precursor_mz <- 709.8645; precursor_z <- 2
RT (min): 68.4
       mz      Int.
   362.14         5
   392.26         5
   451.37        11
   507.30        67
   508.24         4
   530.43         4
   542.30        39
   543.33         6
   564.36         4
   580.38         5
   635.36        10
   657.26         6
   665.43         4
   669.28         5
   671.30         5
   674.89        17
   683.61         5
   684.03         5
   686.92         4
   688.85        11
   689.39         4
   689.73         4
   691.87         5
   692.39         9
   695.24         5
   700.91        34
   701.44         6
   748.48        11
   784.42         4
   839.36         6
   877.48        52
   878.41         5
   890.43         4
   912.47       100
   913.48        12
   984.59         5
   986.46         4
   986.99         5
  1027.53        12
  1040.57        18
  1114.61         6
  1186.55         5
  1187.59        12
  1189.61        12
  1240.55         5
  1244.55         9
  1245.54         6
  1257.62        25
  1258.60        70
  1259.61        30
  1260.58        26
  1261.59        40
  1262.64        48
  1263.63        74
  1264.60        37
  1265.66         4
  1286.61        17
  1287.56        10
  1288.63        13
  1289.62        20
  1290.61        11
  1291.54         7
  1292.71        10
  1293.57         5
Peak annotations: 542.30 [y4] | 671.30 [y5 +E] | 784.42 [y6 +L] | 912.47 [y8 +GA] | 1027.53 [y9 +D] | 392.26 [b1 +[+304.2071]-S] | 507.30 [b2 +D] | 564.36 [b3 +G] | 635.36 [b4 +A] | 748.48 [b5 +L] | 877.48 [b6 +E] | 1040.57 [b7 +Y] | 1187.59 [b8 +F] | 1244.55 [b9 +G] | 362.14 [y3-NH3] | 700.91 [precursor-H2O(2+)] | 508.24 [b2 M+1] | 543.33 [y4 M+1] | 878.41 [b6 M+1] | 913.48 [y8 M+1] | 1245.54 [b9 M+1]
Rank 1: [+304.2071]-SDGALEYFGR
Confidence: very strong
Modifications: a TMTpro tag on the N-terminus; Molecular formula: C57[13C]7H96N14[15N]2O20; Error: -1.3 ppm; Backbone bonds with an ion: 9 of 9; Protein's organism: Streptomyces formicae; Observed mass: 1417.714 Da

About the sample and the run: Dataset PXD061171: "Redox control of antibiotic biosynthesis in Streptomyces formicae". This one is from Streptomyces formicae. Sample conditions: material: whole-cell biomass; medium: SFM agar; time: 5 days growth. The sample was digested using trypsin. Mass spectrometer Orbitrap Eclipse, fragmentation CID. MS2 resolution: low (0.5 m/z tolerance).